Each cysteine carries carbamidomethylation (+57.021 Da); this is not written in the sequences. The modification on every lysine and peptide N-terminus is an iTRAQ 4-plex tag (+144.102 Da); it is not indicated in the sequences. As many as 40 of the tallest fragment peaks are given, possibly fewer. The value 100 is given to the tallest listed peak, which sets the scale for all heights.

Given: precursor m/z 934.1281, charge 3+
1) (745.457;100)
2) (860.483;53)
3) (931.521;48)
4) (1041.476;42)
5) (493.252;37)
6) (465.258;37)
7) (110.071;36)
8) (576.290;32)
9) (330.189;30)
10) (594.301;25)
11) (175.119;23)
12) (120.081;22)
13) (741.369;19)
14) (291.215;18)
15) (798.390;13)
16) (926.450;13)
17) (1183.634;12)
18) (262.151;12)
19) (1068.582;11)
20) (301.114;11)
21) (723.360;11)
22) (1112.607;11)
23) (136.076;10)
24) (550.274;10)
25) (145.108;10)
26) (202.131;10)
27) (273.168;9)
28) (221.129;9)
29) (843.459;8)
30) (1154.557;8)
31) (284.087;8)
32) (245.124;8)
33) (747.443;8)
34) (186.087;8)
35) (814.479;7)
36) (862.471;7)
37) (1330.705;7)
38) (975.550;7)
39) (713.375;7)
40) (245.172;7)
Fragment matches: 175.119 y_1, 262.151 y_2, 745.457 y_7, 860.483 y_8, 931.521 y_9, 1068.582 y_10, 202.131 b_1, 273.168 b_2, 330.189 b_3, 493.252 b_4, 594.301 b_5, 741.369 b_6, 798.390 b_7, 926.450 b_8, 1041.476 b_9, 1154.557 b_10, 245.124 y_2-NH3, 843.459 y_8-NH3, 576.290 b_5-H2O, 723.360 b_6-H2O, 245.172 a_2, 465.258 a_4, 713.375 a_6, 186.087 int GQ, 301.114 int GQD, 110.071 immonium H, 120.081 immonium F, 136.076 immonium Y, 145.108 whole tag
Candidates, best first:
  GAGYTFGQDISETFNHAN[Deamidated]GLTLVSR (98%)
Mods: deamidation on N18; Elemental formula: C120[13C]3H186N33[15N]O41; Theoretical neutral mass: 2799.3586 Da; Precursor error: +1.4 ppm; Intensity explained: 86%; Bond coverage: 16 of 24

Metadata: The sample was obtained from Mus musculus. Sample details: material: sperm; itraq mix: Cmtm4 knockout and wild type. Enzyme: trypsin. MS instrument: Q Exactive.